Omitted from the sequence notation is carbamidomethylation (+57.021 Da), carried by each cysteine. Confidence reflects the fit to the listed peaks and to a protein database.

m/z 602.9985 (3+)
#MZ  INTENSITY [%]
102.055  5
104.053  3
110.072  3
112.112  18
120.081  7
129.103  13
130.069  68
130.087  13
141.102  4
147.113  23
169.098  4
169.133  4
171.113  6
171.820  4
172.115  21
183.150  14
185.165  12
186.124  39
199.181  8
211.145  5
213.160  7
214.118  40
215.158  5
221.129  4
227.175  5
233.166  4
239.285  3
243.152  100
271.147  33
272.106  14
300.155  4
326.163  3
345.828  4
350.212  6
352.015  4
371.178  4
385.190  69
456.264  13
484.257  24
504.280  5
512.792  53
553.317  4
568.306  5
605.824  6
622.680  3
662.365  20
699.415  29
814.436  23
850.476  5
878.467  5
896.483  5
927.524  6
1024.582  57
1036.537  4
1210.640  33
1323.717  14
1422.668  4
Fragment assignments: 147.113 -> y1 | 699.415 -> y6 | 350.212 -> y6 2+ | 814.436 -> y7 | 927.524 -> y8 | 1024.582 -> y9 | 512.792 -> y9 2+ | 1210.640 -> y11 | 605.824 -> y11 2+ | 1323.717 -> y12 | 662.365 -> y12 2+ | 271.147 -> b2 | 385.190 -> b3 | 484.257 -> b4 | 129.103 -> y1-H2O | 130.087 -> y1-NH3 | 504.280 -> y9-NH3 2+ | 568.306 -> y10-H2O 2+ | 112.112 -> a1 | 243.152 -> a2 | 456.264 -> a4 | 171.113 -> int IG | 183.150 -> int PI-CO | 185.165 -> int VI-CO | 186.124 -> int NV-CO | 211.145 -> int PI | 213.160 -> int VI | 214.118 -> int NV | 300.155 -> int IGE | 102.055 -> immonium E | 104.053 -> immonium M
Putative peptide: [Delta:H(2)C(2)]-IMNVIGEPIDERGPIK
ID confidence: good, 90%
PTMs: an acetaldehyde adduct on the N-terminus | Monoisotopic mass: 1805.9710 Da | Intensity explained: 78% | Bonds covered: 9 of 15 | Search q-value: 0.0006 | Protein: ATP synthase F(1) complex subunit beta, mitochondrial (ATP5F1B, P06576) | Location: 144-159 | Species: Homo sapiens | Measured neutral mass: 1805.974 Da | Order taken from the database: I1-M2, G6-E7, E11-I15

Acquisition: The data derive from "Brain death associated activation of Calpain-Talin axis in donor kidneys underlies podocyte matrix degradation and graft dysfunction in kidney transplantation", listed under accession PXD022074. In terms of species, the sample is from Homo sapiens. Recorded for this sample: run type: fraction series; material: kidney cortex biopsy, pooled; fraction: gel slice 13. Proteolysis: trypsin. Tandem mass spectra were obtained on Q Exactive HF.